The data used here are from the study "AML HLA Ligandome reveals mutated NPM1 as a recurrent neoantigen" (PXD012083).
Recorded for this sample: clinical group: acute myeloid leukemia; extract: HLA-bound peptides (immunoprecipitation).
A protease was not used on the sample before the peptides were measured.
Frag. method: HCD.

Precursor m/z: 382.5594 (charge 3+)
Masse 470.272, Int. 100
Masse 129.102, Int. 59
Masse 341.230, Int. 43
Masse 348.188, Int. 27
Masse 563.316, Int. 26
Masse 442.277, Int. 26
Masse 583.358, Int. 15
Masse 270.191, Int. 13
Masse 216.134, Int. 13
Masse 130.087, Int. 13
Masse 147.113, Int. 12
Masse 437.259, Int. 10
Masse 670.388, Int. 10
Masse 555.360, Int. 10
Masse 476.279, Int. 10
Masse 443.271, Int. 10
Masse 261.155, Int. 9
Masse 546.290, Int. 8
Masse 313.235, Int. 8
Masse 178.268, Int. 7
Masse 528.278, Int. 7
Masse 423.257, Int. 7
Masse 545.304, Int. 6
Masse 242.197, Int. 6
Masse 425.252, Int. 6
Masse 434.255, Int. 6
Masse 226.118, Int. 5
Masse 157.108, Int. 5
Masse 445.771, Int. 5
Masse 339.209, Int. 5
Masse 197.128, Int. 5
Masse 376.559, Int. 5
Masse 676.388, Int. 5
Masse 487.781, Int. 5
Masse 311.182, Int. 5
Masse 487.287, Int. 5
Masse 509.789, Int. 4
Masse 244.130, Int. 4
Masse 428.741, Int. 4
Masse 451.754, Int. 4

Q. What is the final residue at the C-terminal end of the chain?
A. Lysine, symbol K.

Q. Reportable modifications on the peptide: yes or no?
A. None.

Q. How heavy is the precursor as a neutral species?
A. Mass (neutral) 1144.656 Da, computed as (m/z − 1.00728) × 3.

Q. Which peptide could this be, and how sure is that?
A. RLAELSKSNK
Probability: 99%

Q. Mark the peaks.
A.
y1-H2O 129.102
y1-NH3 130.087
y1 147.113
int. SK 216.134
a2 242.197
y2-NH3 244.130
y2 261.155
b2 270.191
a3 313.235
b3 341.230
y3 348.188
parent-H2O 3+ 376.559
b8-H2O 2+ 434.255
a4 442.277
b4 470.272
y4 476.279
y5-H2O 545.304
y5-NH3 546.290
a5 555.360
y5 563.316
b5 583.358
b6 670.388

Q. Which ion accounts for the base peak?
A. m/z 470.272 represents b4, namely the first 4 residues (RLAE), charge 1+.